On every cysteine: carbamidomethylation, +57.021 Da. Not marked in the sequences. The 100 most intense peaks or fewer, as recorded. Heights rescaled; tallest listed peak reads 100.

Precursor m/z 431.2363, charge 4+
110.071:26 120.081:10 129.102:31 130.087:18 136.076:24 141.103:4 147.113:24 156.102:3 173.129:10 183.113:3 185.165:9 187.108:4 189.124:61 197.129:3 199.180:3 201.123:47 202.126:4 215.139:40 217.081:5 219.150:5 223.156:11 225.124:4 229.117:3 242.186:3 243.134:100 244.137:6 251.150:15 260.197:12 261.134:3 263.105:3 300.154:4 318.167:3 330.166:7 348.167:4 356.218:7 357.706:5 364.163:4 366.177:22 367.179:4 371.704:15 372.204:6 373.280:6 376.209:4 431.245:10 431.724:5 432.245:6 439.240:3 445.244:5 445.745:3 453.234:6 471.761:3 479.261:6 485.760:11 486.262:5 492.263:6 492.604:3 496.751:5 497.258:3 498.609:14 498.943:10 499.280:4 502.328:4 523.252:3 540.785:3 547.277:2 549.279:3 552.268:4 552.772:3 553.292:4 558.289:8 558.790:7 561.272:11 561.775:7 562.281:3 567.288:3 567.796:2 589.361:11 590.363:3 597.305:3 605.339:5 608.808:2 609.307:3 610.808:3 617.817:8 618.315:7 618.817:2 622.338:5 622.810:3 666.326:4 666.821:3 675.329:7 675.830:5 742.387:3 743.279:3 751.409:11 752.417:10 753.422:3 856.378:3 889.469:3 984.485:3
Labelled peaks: 147.113: y1, 260.197: y2, 373.280: y3, 502.328: y4, 589.361: y5, 889.469: y7, 445.244: y7++, 558.289: y9++, 622.338: y10++, 498.609: y12+++, 229.117: b2, 366.177: b3, 479.261: b4, 485.760: b8++, 567.288: b9++, 610.808: b10++, 675.329: b11++, 129.102: y1-H2O, 130.087: y1-NH3, 242.186: y2-H2O, 549.279: y9-H2O++, 348.167: b3-H2O, 666.326: b11-H2O++, 201.123: a2, 330.166: internal SEL, 356.218: internal ELI, 364.163: internal PEH, 110.071: imm(H), 136.076: imm(Y), 202.126: a2 isotope, 367.179: b3 isotope, 445.745: y7++ isotope, 486.262: b8++ isotope, 498.943: y12+++ isotope, 499.280: y12+++ 2nd isotope, 558.790: y9++ isotope, 590.363: y5 isotope, 666.821: b11-H2O++ isotope, 675.830: b11++ isotope
Best hit: DIHIKPEHYSELIK
Match confidence: 0.99
Could also be: none found
Chemical formula: C79H124N20O23
Monoisotopic mass: 1720.9148 Da
Mass error: +0.7 ppm
Explained intensity: 43%
Backbone bonds with an ion: 11 of 13
Order taken from the database: D1-I2, P6-E7

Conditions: Sample conditions: run type: standard. The technique used to fragment the peptides was HCD. Sample: chemically synthesised peptides.